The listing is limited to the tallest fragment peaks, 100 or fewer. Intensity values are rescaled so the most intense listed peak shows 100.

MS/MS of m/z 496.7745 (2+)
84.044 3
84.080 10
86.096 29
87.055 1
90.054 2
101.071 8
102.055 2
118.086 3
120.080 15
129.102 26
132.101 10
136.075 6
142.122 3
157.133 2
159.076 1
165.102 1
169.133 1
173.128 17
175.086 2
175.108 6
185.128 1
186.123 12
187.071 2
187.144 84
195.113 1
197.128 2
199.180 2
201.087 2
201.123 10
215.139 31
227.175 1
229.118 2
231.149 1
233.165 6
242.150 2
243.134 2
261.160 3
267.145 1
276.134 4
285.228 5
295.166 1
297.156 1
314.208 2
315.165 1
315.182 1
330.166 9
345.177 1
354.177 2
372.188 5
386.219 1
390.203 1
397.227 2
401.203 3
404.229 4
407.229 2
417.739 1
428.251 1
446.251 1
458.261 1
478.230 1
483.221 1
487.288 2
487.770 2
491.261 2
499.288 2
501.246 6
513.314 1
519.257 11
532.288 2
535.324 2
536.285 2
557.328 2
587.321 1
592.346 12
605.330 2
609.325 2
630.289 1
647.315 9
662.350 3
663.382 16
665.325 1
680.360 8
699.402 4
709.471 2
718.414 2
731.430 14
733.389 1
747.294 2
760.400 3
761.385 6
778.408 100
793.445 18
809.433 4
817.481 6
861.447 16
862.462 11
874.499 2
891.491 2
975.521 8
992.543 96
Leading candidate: TLDAGKFQI
Confidence in the match: confident
Elemental formula: C45H73N11O14; Calculated monoisotopic mass: 991.5338 Da; Intensity explained: 68%; Backbone bonds with an ion: 8 of 8; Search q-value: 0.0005; Protein: ATP-dependent RNA helicase DHX15 (DHX15, O43143); Protein positions: 294-302; Organism: Homo sapiens; Observed mass: 991.534 Da; Order not fixed by the main ion series: none
Ions assigned: y(1) +I = 132.101, y(3) +FQ = 407.229, y(4) +K = 535.324, y(5) +G = 592.346, y(6) +A = 663.382, y(7) +D = 778.408, y(8) +L = 891.491, y(8)^2 = 446.251, b(2) +TL = 215.139, b(3) +D = 330.166, b(4) +A = 401.203, b(7) +GKF = 733.389, b(8) +Q = 861.447, y(2)-18 = 242.150, y(2)-17 = 243.134, y(3)-17 = 390.203, y(7)-18 = 760.400, y(7)-17 = 761.385, b(2)-18 = 197.128, a(2) = 187.144, precursor-18^2 = 487.770, precursor = 992.543, internal-DA-28 = 159.076, internal-GK = 186.123, internal-DA = 187.071, internal-LD-28 = 201.123, internal-LD = 229.118, internal-FQ = 276.134, internal-DAGK = 372.188, internal-KFQ = 404.229, imm. Q-17 = 84.044, imm. K-17 = 84.080, imm. L/I = 86.096, imm. Q = 101.071, imm. F = 120.080
Likely co-fragmented peptide: FLSKEIVGV/2 at m/z 496.30, with y(1) = 118.086, y(2) = 175.108, b(2) = 261.160, b(5) = 605.330, b(6) = 718.414, y(7) = 731.430, b(7) = 817.481, b(8) = 874.499

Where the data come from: Biological source: Homo sapiens. Sample details: run type: fraction series; strain: SK-N-MC expressing HLA-A*02:01; material: cells; health: Ewing sarcoma; treatment: untreated; extract: HLA class I peptides (bb7.2 immunoprecipitation); fraction: 2. Take into account that no protease digestion was applied to these peptides. Run on Orbitrap Fusion.